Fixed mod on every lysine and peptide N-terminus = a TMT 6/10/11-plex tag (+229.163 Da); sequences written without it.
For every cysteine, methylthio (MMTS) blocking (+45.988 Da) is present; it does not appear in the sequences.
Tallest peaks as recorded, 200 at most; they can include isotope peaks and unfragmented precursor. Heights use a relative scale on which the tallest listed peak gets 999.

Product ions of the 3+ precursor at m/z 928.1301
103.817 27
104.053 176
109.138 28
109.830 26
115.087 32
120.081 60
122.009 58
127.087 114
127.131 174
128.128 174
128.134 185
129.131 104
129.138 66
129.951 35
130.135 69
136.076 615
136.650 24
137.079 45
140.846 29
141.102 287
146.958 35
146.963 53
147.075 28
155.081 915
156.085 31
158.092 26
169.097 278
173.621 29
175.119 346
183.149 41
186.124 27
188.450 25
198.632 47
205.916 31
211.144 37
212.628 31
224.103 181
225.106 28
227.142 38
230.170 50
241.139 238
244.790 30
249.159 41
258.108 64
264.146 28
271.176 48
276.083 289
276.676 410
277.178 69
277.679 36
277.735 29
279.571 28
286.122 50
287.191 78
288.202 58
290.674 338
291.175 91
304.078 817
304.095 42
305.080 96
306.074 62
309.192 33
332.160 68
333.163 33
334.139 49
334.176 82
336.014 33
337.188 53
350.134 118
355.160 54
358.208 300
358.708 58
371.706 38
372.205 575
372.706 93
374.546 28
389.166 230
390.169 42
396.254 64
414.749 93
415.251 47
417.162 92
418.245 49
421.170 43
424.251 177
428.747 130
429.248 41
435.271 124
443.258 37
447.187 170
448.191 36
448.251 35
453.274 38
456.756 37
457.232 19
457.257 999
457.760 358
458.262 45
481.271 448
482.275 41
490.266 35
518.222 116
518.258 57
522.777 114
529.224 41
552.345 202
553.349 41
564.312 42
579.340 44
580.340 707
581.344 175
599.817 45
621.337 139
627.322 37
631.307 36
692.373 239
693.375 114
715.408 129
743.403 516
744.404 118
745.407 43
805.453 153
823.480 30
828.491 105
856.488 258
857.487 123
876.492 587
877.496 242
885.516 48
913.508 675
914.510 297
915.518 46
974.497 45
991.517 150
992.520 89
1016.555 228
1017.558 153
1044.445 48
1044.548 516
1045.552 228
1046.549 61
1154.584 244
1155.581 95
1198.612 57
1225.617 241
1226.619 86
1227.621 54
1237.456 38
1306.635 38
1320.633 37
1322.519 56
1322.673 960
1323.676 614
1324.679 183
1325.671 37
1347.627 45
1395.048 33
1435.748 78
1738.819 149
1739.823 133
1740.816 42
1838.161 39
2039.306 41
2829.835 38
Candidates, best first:
#1 GHGVYLGMPGCLPAYDALAGEFIR: 99%
Modified residues: only the fixed ones
Formula: C123[13C]4H193N30[15N]O33S3
Precursor mass error: +1.5 ppm
Share of listed intensity explained: 84%
Source protein: Endoplasmic reticulum resident protein 29 (ERP29, G1SSL0)
Location: 147-170
Organism: Oryctolagus cuniculus
Order not fixed by the main ion series: P9-G10
Annotation: 104.05 immonium M; 120.08 immonium F; 127.09 internal PG-28; 127.13 reporter; 128.13 reporter; 128.13 reporter; 129.13 reporter; 129.14 reporter; 130.14 reporter; 136.08 immonium Y; 137.08 immonium Y isotope; 141.10 internal PA-28; 155.08 internal PG; 156.09 internal PG isotope; 158.09 y1-17; 169.10 internal PA; 175.12 y1; 183.15 internal LP-28; 211.14 internal LP; 212.63 b2^2+; 230.17 cleaved tag; 241.14 b3^2+; 258.11 internal AGE; 271.18 y2-17; 286.12 internal GMP; 287.19 b1; 288.20 y2; 290.67 b4^2+; 291.18 b4^2+ isotope; 304.08 internal PGC; 305.08 internal PGC isotope; 332.16 internal PAY; 333.16 internal PAY isotope; 334.14 internal GEF; 334.18 internal YLG; 350.13 internal AYD; 372.21 b5^2+; 372.71 b5^2+ isotope; 396.25 a2; 417.16 internal PGCL; 418.25 y3-17; 421.17 internal AYDA; 424.25 b2; 428.75 b6^2+; 429.25 b6^2+ isotope; 435.27 y3; 447.19 internal PAYD; 448.19 internal PAYD isotope; 448.25 b7-18^2+; 453.27 a3; 457.26 b7^2+; 457.76 b7^2+ isotope; 458.26 b7^2+ 2nd isotope; 481.27 b3; 482.28 b3 isotope; 518.22 internal PAYDA; 522.78 b8^2+; 552.35 a4; 553.35 a4 isotope; 564.31 y4; 580.34 b4; 581.34 b4 isotope; 599.82 b10^2+; 621.34 y5; 631.31 internal PAYDAL; 692.37 y6; 693.38 y6 isotope; 715.41 a5; 743.40 b5; 744.40 b5 isotope; 745.41 b5 2nd isotope; 805.45 y7; 828.49 a6; 856.49 b6; 857.49 b6 isotope; 876.49 y8; 877.50 y8 isotope; 885.52 a7; 913.51 b7; 914.51 b7 isotope; 915.52 b7 2nd isotope; 974.50 y9-17; 991.52 y9; 992.52 y9 isotope; 1016.56 a8; 1017.56 a8 isotope; 1044.55 b8; 1045.55 b8 isotope; 1046.55 b8 2nd isotope; 1154.58 y10; 1155.58 y10 isotope; 1198.61 b10; 1225.62 y11; 1226.62 y11 isotope; 1227.62 y11 2nd isotope; 1322.67 y12; 1323.68 y12 isotope; 1324.68 y12 2nd isotope; 1325.67 y12 3rd isotope; 1347.63 b11; 1435.75 y13; 1738.82 y16; 1739.82 y16 isotope; 1740.82 y16 2nd isotope

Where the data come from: This sample is of Oryctolagus cuniculus origin. Sample conditions: strain: New Zealand White; material: left ventricular myocardium; tmt channels: daunorubicin-treated and saline control, 3 animals each. The enzyme used for digestion was trypsin. Instrument = Q Exactive; fragmentation = HCD.